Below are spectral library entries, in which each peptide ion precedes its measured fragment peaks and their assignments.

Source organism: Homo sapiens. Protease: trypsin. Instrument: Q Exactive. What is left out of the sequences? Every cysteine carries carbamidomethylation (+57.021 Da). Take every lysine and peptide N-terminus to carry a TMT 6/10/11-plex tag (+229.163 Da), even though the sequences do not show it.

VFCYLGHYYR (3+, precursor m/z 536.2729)
```
* [110.071, 100] (H immonium)
* [120.081, 25] (F immonium)
* [133.043, 11] (C(cam) immonium)
* [136.076, 83] (Y immonium)
* [175.119, 27] (y1)
* [178.249, 44]
* [186.153, 10]
* [188.160, 10]
* [195.087, 19] (int(GH))
* [230.170, 98] (whole tag)
* [248.180, 56]
* [301.243, 18] (a1)
* [329.238, 29] (b1)
* [338.181, 11] (y2)
* [343.253, 22]
* [344.213, 9]
* [358.151, 14] (int(GHY))
* [376.275, 25]
* [391.729, 38]
* [433.296, 26]
* [440.307, 14]
* [471.312, 12]
* [476.307, 42] (b2)
* [489.359, 12]
* [490.322, 27]
* [493.333, 16]
* [501.245, 15] (y3)
* [504.334, 11]
* [545.329, 12]
* [600.355, 34]
* [608.342, 22] (a3)
* [636.337, 45] (b3)
* [638.304, 9] (y4)
* [695.325, 35] (y5)
* [699.422, 10]
* [700.459, 14]
* [771.407, 10] (a4)
* [783.454, 86]
* [799.400, 13] (b4)
* [916.602, 9]
```
Match confidence: 0.99